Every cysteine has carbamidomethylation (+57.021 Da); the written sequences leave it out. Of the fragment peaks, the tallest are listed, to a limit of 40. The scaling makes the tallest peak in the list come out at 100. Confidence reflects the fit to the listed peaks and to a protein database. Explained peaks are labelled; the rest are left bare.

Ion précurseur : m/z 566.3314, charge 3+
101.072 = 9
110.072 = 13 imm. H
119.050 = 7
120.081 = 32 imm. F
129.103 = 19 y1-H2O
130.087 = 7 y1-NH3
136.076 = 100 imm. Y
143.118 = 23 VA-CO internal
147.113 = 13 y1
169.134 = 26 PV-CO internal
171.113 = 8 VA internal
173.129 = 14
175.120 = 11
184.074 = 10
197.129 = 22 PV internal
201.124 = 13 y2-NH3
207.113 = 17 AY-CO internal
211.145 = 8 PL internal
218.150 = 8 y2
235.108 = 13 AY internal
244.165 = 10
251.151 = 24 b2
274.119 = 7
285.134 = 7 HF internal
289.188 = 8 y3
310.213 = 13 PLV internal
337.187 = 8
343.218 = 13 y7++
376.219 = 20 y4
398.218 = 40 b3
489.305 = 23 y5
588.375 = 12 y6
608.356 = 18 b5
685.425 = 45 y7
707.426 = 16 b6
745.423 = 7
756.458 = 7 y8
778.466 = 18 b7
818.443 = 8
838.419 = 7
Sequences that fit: {"IHFPLVAYAPVISAAK": "99%"}
Modifications: none; Elemental formula: C83H129N19O19; Theoretical neutral mass: 1695.9712 Da; Precursor error: +0.7 ppm; Explained intensity: 86%; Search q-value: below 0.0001; Source protein: Tubulin alpha-B chain (tba-2, P38669); Taxon: Neurospora crassa; Observed mass: 1695.972 Da

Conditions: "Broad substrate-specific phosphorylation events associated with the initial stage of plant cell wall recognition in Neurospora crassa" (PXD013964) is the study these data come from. The sample was prepared from Neurospora crassa. Sample details: strain: FGSC 2489; genotype: wild type; medium: Vogel's salts, pre-grown on 2% sucrose; treatment: cellobiose; dose: 0.5%; time: 2 minute. The proteins were cleaved with trypsin. MS/MS acquired on Q Exactive.